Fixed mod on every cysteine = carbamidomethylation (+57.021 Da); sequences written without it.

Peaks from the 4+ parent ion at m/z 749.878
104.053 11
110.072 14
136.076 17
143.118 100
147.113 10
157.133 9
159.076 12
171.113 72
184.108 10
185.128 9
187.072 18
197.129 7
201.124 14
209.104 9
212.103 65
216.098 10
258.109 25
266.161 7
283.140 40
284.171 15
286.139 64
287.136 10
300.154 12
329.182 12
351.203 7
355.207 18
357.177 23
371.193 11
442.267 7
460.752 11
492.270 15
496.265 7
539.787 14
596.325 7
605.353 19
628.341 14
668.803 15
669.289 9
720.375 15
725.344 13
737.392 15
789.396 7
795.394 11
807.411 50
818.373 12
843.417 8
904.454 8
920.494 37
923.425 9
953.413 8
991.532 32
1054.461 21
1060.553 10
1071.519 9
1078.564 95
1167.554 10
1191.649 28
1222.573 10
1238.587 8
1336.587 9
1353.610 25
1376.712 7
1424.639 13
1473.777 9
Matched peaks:
104.053: Imm-M
110.072: Imm-H
143.118: a2
147.113: y1
157.133: internal AL-CO
159.076: internal SA
171.113: b2
184.108: internal PN-CO
185.128: internal AL
187.072: internal AD
201.124: internal LS
209.104: internal AH
212.103: internal PN
216.098: internal TN
258.109: internal ADA
266.161: y2-H2O
283.140: internal PNA
284.171: y2
286.139: b3
287.136: internal TNA
300.154: internal DAL
329.182: a4
355.207: y3
357.177: b4
371.193: internal ADAL
460.752: y8 2+
492.270: y4
496.265: y9 2+
539.787: y10 2+
596.325: y11 2+
605.353: y5
720.375: y6
737.392: y14 2+
789.396: y7-H2O
807.411: y7
904.454: y26 3+
920.494: y8
991.532: y9
1060.553: y10-H2O
1071.519: y20 2+
1078.564: y10
1191.649: y11
1376.712: y13
1473.777: y14
Match: VADALTNAVAHVDDMPNALSALSDLHAHK
Chance of being right: 99%
Alternatives: none in contention
Modified residues: none
Molecular formula: C128H206N38O43S
Monoisotopic mass: 2995.4822 Da
Explained intensity: 81%
Cleavages seen: 17 of 28
Protein match: Hemoglobin subunit alpha (HBA1, P69905)
Protein positions: 63-91
Taxon: Homo sapiens
Residues the ladder does not order: V1-A2, L5-V9, A10-M15, N17-A18

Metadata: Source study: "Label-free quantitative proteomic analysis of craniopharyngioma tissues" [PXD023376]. Sample origin: Homo sapiens. The sample: material: tumor tissue; clinical group: papillary craniopharyngioma. The digesting enzyme was trypsin. Instrument: Q Exactive Plus (fragmentation by HCD).